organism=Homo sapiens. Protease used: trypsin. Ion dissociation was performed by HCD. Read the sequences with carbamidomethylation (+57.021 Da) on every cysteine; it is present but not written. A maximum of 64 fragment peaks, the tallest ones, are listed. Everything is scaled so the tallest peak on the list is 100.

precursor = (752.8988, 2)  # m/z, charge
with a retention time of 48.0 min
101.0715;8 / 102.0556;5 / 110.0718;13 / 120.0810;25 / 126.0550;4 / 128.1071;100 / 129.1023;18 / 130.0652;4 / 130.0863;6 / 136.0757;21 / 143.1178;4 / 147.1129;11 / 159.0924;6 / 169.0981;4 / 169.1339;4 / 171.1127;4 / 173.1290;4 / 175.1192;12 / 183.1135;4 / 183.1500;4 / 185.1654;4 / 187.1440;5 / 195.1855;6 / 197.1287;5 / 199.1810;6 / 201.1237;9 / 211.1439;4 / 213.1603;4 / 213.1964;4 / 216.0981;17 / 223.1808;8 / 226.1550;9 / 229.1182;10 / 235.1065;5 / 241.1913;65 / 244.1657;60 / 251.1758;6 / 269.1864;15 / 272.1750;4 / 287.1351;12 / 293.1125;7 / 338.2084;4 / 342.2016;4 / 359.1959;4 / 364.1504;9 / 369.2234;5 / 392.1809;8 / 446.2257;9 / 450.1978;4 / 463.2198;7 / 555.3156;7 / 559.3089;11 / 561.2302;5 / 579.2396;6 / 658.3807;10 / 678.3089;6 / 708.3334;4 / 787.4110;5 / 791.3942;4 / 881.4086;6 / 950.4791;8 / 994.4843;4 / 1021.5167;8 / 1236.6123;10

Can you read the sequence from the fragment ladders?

Precursor record: m/z 752.8988 | charge 2+ | neutral mass 1503.783 Da.

y ladder, starting at 19.018 for water plus a proton, read from the C-terminus:
y1 147.1129: +128.0951 = K
y2 244.1657: +97.0528 = P
y3 359.1959: +115.0302 = D
y4 446.2257: +87.0298 = S
y5 559.3089: +113.0832 = L/I
y6 658.3807: +99.0718 = V
y7 787.4110: +129.0303 = E
y8 950.4791: +163.0681 = Y
y9 1021.5167: +71.0376 = A
y11 1236.6123: +215.0956 = a gap (could be N + T, or Q + S, in either order)
Last y ion to MH+: 268.18 = residues left unassigned

b ladder, read from the N-terminal end, beginning with a proton (1.007):
b? 269.1864: +268.1791 = residues left unassigned
b? 555.3156: +286.1292 = residues left unassigned

Reading, N- to C-terminus: {268.1791}{215.0956}AYEVLSDPK (unresolved stretches are given as masses). Each L may be isoleucine.

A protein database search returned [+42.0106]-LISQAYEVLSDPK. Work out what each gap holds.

268.1791 Da is [+42.0106]-LI, whose residues add up to 268.179.
215.0956 Da is SQ, whose residues add up to 215.091.
Total: 1503.782 Da calculated, 1503.783 Da from the precursor.

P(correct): 99%
Peaks accounted for: 128.1071 a1, 241.1913 a2, 244.1657 y2, 136.0757 immonium Y, 129.1023 y1-H2O, 216.0981 int(SQ), 269.1864 b2, 287.1351 int(SQA), 147.1129 y1, 559.3089 y5, 1236.6123 y11, 229.1182 int(EV), 658.3807 y6, 226.1550 y2-H2O, 201.1237 int(IS), 446.2257 y4, 364.1504 int(AYE), 1021.5167 y9, 392.1809 int(YEV), 950.4791 y8, 101.0715 immonium Q, 293.1125 int(YE), 555.3156 b5, 463.2198 int(AYEV), 130.0863 y1-NH3, 251.1758 b2-H2O, 787.4110 y7, 102.0556 immonium E, 235.1065 int(AY), 183.1135 int(IS-H2O), 173.1290 int(IS-CO), 450.1978 int(SQAY), 359.1959 y3, 185.1654 int(VL-CO), 338.2084 b3-H2O, 213.1603 int(VL), 342.2016 int(EVL)